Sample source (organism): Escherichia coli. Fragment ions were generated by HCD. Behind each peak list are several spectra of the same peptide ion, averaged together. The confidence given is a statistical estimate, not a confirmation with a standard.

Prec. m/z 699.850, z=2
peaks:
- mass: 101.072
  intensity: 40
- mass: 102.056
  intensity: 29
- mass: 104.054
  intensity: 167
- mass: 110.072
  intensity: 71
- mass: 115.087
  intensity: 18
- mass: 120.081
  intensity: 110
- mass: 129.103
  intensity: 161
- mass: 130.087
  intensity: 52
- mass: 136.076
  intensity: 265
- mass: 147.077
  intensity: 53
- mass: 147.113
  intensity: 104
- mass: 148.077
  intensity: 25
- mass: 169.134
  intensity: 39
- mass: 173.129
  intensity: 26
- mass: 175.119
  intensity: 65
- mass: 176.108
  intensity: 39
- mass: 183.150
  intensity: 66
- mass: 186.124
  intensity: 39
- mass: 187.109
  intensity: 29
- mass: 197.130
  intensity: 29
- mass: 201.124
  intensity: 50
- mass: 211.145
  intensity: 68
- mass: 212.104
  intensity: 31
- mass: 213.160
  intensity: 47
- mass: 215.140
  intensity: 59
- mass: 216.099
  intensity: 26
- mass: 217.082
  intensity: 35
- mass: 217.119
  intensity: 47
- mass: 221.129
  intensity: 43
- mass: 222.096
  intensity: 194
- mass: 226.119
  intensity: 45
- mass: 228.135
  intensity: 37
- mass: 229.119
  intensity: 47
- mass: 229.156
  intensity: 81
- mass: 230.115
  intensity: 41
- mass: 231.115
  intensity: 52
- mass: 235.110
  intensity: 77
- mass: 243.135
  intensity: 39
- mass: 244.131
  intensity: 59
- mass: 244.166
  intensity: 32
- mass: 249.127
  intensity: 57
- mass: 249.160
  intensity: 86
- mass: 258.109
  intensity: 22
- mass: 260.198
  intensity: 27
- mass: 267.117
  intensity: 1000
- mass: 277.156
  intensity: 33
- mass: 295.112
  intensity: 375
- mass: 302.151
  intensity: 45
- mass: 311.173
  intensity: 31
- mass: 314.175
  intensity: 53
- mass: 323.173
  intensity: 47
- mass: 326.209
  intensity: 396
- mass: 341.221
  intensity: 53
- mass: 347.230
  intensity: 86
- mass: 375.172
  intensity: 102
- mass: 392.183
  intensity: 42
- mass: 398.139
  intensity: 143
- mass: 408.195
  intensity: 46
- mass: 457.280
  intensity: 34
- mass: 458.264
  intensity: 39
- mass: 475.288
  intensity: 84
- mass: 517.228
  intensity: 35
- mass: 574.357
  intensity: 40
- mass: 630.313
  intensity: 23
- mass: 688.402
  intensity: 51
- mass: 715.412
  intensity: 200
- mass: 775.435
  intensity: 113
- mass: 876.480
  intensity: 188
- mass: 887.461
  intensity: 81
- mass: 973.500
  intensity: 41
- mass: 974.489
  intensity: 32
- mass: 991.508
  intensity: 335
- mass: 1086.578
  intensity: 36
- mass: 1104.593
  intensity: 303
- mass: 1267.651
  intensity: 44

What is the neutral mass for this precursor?
Neutral mass = 2 × (m/z − 1.00728) = 1397.685 Da.

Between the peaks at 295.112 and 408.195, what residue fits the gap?
With a residue mass of 113.084, leucine or isoleucine (L/I) matches the gap of 113.083.

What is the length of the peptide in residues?
Length: 12 residues.

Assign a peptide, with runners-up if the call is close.
MYLDTSNVQSLK - very high

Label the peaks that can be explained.
101.072: imm. Q; 104.054: imm. M; 129.103: y1-H2O; 130.087: y1-NH3; 136.076: imm. Y; 147.113: y1; 173.129: internal SL-CO; 201.124: internal SL; 216.099: internal QS; 217.082: internal DT; 228.135: internal VQ; 229.119: internal LD; 249.160: internal YL-CO; 260.198: y2; 267.117: a2; 277.156: internal YL; 295.112: b2; 347.230: y3; 392.183: internal YLD; 408.195: b3; 457.280: y4-H2O; 458.264: y4-NH3; 475.288: y4; 574.357: y5; 688.402: y6; 775.435: y7; 876.480: y8; 973.500: y9-H2O; 974.489: y9-NH3; 991.508: y9; 1086.578: y10-H2O; 1104.593: y10; 1267.651: y11

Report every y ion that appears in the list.
y1, y2, y3, y4, y5, y6, y7, y8, y9, y10 and y11.

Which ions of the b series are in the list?
b2 and b3.

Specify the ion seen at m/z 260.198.
m/z 260.198 is labelled y2, which refers to the last 2 residues (LK), charge 1+.